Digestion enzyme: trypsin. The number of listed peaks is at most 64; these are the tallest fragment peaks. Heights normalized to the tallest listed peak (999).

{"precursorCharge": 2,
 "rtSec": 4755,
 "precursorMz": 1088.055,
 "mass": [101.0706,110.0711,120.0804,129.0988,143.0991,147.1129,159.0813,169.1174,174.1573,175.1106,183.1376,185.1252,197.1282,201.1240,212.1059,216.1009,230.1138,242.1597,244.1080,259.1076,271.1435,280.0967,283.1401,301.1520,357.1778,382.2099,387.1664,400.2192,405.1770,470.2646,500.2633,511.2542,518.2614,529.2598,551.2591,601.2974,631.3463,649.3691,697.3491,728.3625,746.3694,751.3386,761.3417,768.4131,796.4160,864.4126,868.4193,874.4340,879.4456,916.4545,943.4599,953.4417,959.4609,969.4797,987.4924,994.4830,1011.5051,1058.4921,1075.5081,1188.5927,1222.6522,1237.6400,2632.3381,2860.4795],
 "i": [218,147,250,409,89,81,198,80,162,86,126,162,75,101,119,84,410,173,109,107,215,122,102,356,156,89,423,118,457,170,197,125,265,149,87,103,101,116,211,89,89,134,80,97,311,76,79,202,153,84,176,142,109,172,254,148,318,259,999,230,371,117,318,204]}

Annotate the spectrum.
280.0967 is y(2)+, 864.4126 is y(7)+, 1075.5081 is y(9)+, 1188.5927 is y(10)+, 405.1770 is b(3)+, 518.2614 is b(4)+, 631.3463 is b(5)+, 746.3694 is b(6)+, 874.4340 is b(7)+, 1011.5051 is y(9)-CH4SO+, 1058.4921 is y(9)-NH3+, 259.1076 is b(2)-H2O+, 387.1664 is b(3)-H2O+, 728.3625 is b(6)-H2O+, 357.1778 is internal IDQ, 470.2646 is internal QIID, 697.3491 is internal PNLKDE, 101.0706 is Imm-Q, 120.0804 is Imm-F

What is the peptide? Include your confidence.
EFQIIDQLLPNLKDEVM[+15.9949]N
Confidence in the match: near certain, 99%

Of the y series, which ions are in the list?
y2, y7, y9 and y10.